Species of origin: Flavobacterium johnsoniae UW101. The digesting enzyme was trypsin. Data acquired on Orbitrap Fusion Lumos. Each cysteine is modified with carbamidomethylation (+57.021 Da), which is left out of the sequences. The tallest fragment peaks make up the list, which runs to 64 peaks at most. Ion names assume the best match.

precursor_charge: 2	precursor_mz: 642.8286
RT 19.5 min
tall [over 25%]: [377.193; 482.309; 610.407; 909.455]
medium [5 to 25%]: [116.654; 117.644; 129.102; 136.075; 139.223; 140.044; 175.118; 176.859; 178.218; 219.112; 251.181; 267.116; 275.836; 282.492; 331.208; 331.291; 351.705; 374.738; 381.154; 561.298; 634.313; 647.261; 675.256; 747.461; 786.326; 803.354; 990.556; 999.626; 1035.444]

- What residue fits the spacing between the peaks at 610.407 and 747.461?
  Spacing 137.054 -> histidine (H), residue mass 137.059.

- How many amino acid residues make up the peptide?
  It contains 10 residues.

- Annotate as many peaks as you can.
  175.118 [y1] | 482.309 [y4] | 610.407 [y5] | 747.461 [y6] | 990.556 [y8] | 561.298 [y9 2+] | 675.256 [b5] | 803.354 [b6] | 786.326 [b6-NH3] | 267.116 [a2] | 647.261 [a5] | 634.313 [parent-NH3 2+] | 381.154 [internal ENH] | 136.075 [Imm-Y]

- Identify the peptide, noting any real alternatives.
  YMENHKPPIR, 0.99

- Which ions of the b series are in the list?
  b5 and b6.

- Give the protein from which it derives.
  Phenylalanine--tRNA ligase alpha subunit (pheS, A5FLW1), residues 175 to 184.